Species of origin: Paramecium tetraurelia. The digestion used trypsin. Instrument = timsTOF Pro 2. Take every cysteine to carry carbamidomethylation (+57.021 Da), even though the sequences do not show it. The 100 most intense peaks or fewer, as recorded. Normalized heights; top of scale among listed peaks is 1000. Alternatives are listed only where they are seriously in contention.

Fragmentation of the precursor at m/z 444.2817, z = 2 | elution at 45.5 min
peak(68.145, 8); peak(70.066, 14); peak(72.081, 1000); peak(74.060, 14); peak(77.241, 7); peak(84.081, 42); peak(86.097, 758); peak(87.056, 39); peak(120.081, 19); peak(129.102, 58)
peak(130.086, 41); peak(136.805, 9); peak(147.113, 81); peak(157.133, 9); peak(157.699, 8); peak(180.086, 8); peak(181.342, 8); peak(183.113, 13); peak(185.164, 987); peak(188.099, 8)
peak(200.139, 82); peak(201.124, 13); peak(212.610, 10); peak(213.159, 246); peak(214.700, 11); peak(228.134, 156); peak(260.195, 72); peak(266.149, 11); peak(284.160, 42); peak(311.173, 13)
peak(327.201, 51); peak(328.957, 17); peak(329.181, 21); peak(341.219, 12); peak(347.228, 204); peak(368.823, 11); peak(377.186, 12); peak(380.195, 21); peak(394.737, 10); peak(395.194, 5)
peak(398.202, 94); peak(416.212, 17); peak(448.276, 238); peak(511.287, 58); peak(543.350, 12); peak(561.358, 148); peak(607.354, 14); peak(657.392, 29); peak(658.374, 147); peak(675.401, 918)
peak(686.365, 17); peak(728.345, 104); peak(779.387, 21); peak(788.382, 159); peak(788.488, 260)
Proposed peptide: VLNLTSLK, secure, 99%
PTMs: none
Elemental formula: C40H74N10O12
Mass error: +0.1 ppm
Residues whose order the peaks leave open: none
Annotated peaks: {"147.113": "y1", "260.195": "y2", "347.228": "y3", "448.276": "y4", "561.358": "y5", "675.401": "y6", "788.488": "y7", "213.159": "b2", "327.201": "b3", "129.102": "y1-H2O", "130.086": "y1-NH3", "543.350": "y5-H2O", "657.392": "y6-H2O", "658.374": "y6-NH3", "185.164": "a2", "183.113": "int(SL-H2O)", "200.139": "int(LN-CO)", "201.124": "int(SL)", "228.134": "int(LN)", "311.173": "int(NLT-H2O)", "329.181": "int(NLT)", "341.219": "int(LNL)", "416.212": "int(NLTS)", "72.081": "immonium V", "74.060": "immonium T", "84.081": "immonium K-NH3", "86.097": "immonium L/I", "87.056": "immonium N"}